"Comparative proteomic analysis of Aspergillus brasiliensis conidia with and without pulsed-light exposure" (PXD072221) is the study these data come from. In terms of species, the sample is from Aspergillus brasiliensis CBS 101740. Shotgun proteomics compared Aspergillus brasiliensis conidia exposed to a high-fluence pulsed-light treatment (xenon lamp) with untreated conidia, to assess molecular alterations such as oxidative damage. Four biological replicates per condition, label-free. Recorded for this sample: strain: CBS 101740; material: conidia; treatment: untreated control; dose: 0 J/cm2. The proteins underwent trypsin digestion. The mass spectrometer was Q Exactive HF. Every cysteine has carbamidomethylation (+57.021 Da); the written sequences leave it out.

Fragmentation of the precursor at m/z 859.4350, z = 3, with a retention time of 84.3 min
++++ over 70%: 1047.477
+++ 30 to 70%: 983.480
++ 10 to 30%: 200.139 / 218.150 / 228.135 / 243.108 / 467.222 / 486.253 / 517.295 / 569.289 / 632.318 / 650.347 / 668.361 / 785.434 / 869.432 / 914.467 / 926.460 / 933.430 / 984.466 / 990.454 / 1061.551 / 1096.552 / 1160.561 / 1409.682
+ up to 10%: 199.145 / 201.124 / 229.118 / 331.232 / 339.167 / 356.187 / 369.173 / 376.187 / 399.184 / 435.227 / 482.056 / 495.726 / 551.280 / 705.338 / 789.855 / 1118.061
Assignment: LGSEVTVVEFLNQIGGPGM[Oxidation]DADIAK
Certainty: 0.99
Precursor error: -0.3 ppm | Matched intensity: 81% | Organism: Aspergillus brasiliensis | Precursor neutral mass: 2575.283 Da | Residues the ladder does not order: L1-V5, T6-V8, L11-Q13, P17-M19, A21-D22, A24-K25
Peaks accounted for: 218.150: y2+, 331.232: y3+, 517.295: y5+, 632.318: y6+, 933.430: y9+, 467.222: y9++, 990.454: y10+, 495.726: y10++, 1047.477: y11+, 1160.561: y12+, 486.253: b5+, 785.434: b8+, 914.467: b9+, 1061.551: b10+, 200.139: y2-H2O+, 201.124: y2-NH3+, 869.432: y9-CH4SO+, 983.480: y11-CH4SO+, 1096.552: y12-CH4SO+, 369.173: b4-H2O+, 569.289: b6-H2O+, 668.361: b7-H2O+, 199.145: int(VV), 228.135: int(LN), 229.118: int(EV), 243.108: int(NQ), 376.187: int(VEF)